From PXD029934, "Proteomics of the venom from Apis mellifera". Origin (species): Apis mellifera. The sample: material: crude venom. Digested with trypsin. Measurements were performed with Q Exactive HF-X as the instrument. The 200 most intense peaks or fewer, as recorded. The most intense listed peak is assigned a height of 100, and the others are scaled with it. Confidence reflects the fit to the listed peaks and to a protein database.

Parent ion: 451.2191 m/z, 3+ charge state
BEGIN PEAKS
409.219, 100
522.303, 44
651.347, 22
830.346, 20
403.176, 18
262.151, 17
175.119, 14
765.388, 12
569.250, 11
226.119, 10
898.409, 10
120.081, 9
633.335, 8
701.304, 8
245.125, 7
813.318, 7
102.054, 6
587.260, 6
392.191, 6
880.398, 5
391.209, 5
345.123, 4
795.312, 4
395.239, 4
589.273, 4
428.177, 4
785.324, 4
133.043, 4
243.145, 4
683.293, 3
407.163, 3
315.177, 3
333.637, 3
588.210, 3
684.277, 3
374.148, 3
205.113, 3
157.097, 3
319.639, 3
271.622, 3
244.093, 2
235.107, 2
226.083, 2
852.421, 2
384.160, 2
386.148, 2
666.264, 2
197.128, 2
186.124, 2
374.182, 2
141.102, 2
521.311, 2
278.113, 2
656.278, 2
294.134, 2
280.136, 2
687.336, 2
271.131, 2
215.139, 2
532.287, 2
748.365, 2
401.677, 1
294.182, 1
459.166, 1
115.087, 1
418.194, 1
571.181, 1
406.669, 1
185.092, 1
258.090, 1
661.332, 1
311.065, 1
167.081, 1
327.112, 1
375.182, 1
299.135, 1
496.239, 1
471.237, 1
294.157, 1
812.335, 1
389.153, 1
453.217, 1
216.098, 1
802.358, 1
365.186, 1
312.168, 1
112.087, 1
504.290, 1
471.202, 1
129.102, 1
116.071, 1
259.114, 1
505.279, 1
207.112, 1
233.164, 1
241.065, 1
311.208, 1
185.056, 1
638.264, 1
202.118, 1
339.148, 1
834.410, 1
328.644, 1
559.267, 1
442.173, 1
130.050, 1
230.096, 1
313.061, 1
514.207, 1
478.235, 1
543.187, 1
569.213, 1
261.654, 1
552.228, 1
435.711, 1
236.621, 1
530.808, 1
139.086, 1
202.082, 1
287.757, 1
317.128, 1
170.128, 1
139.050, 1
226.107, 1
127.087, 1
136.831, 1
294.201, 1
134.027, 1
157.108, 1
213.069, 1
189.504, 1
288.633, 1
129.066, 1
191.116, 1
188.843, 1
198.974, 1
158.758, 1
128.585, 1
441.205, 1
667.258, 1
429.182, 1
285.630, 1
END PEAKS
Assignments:
175.119 → y1 +R
262.151 → y2 +S
409.219 → y3 +F
205.113 → y3^2
522.303 → y4 +I
261.654 → y4^2
651.347 → y5 +E
765.388 → y6 +N
852.421 → y7 +S
243.145 → b2 +(cam)-GK
403.176 → b3 +C(cam)
587.260 → b5 +PS
294.134 → b5^2
701.304 → b6 +N
830.346 → b7 +E
589.273 → b10^2 +IFS
157.108 → y1-18
245.125 → y2-17
391.209 → y3-18
392.191 → y3-17
504.290 → y4-18
505.279 → y4-17
633.335 → y5-18
748.365 → y6-17
834.410 → y7-18
226.119 → b2-17
386.148 → b3-17
569.250 → b5-18
683.293 → b6-18
684.277 → b6-17
812.335 → b7-18
813.318 → b7-17
406.669 → b7-18^2
407.163 → b7-17^2
559.267 → a5
157.097 → internal PS-28
167.081 → internal PS-18
185.092 → internal PS
202.082 → internal SN
207.112 → internal FS-28
216.098 → internal NE-28
226.083 → internal NE-18
230.096 → internal C(cam)P-28
235.107 → internal FS
244.093 → internal NE
258.090 → internal C(cam)P
299.135 → internal PSN
327.112 → internal C(cam)PS-18
345.123 → internal C(cam)PS
428.177 → internal PSNE
459.166 → internal C(cam)PSN
102.054 → imm. E
112.087 → imm. R-17
120.081 → imm. F
133.043 → imm. C(cam)
429.182 → internal PSNE M+1
Top candidate: (cam)-GKC(cam)PSNEIFSR
Chance of being right: 0.75
Neutral mass: 1350.635 Da